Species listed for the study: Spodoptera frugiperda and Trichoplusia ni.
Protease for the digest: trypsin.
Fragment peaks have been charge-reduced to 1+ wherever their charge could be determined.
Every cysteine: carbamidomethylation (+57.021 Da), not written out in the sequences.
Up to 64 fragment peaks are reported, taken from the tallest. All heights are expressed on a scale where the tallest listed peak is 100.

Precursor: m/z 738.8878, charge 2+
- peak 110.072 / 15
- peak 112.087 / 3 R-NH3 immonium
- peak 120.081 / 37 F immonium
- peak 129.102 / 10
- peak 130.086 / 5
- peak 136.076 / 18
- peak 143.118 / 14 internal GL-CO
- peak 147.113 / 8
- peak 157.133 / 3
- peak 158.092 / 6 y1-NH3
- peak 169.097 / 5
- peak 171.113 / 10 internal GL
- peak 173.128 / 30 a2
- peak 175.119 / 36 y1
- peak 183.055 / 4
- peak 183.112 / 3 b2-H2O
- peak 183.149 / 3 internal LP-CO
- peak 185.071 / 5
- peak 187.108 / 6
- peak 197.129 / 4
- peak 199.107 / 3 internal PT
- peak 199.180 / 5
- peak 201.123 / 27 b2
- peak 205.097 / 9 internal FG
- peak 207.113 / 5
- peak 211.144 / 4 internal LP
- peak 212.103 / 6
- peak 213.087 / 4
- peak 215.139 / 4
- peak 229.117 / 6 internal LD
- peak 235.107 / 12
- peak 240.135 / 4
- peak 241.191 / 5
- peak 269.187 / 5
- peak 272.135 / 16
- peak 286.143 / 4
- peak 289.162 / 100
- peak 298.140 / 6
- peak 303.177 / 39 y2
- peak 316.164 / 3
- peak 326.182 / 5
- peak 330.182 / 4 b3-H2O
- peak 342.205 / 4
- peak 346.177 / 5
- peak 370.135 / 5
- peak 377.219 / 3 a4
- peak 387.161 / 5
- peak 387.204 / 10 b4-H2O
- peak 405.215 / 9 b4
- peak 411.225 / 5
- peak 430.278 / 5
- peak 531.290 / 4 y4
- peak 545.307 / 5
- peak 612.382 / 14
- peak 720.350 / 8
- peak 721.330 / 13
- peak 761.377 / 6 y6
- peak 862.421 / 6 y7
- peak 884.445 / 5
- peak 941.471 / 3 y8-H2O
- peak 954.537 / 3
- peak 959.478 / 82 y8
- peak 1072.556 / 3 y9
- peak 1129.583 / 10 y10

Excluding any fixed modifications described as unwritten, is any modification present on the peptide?
No modification to report.

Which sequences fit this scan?
SIFGLPTTELDQR, 0.99

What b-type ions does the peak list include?
b2 and b4.

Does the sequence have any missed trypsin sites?
Count: 0.

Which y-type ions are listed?
y1, y2, y4, y6, y7, y8, y9 and y10.